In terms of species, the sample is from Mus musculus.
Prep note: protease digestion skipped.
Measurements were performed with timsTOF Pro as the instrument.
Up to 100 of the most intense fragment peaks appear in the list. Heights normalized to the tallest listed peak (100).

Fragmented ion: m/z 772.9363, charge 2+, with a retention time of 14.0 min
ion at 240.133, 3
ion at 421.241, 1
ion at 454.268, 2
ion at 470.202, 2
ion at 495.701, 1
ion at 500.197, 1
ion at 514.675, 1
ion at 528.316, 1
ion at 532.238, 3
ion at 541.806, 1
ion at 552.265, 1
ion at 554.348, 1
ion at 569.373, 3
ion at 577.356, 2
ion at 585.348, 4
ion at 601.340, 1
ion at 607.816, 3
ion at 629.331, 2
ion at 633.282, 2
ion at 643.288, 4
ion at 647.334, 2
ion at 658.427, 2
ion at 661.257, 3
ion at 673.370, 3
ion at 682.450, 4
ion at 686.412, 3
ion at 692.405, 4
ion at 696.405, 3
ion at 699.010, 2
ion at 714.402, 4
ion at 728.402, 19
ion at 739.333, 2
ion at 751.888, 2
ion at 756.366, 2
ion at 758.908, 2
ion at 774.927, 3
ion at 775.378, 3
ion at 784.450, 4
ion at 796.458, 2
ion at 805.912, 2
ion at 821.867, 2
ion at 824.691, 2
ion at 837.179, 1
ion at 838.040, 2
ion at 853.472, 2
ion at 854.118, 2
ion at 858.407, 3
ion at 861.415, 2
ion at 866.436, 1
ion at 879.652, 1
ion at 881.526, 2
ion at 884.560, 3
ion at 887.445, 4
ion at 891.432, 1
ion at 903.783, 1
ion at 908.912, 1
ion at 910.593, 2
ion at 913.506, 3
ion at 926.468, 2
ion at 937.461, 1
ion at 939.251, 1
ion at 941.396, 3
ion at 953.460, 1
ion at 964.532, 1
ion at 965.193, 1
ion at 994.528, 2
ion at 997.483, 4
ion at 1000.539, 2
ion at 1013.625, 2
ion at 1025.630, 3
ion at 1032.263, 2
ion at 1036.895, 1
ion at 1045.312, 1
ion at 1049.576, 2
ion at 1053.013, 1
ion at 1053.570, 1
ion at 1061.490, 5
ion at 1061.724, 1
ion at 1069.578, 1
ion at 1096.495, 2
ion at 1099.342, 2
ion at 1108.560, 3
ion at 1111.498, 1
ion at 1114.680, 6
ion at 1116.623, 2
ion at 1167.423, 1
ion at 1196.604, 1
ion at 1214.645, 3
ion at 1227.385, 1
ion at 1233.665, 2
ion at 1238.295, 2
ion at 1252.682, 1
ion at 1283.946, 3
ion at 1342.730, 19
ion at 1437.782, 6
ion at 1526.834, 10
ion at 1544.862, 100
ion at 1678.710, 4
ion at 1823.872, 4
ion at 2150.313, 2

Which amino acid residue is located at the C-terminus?
A (alanine).

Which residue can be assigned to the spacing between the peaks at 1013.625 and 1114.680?
A difference of 101.055 is observed; it matches threonine (T), residue mass 101.048.

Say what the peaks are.
658.427 y6 | 1013.625 y9 +ELI | 1114.680 y10 +T | 686.412 y12++ +EK | 532.238 b4 | 887.445 b7 +ELI | 1214.645 b10 +QKA | 607.816 b10++ | 1342.730 b11 +K | 728.402 b12++ +L | 643.288 b5-H2O | 756.366 b6-H2O | 997.483 b8-H2O | 1196.604 b10-H2O | 1437.782 b12-H2O | 1544.862 precursor

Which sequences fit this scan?
1. (ac)-MEKTELIQKAKLA | 0.99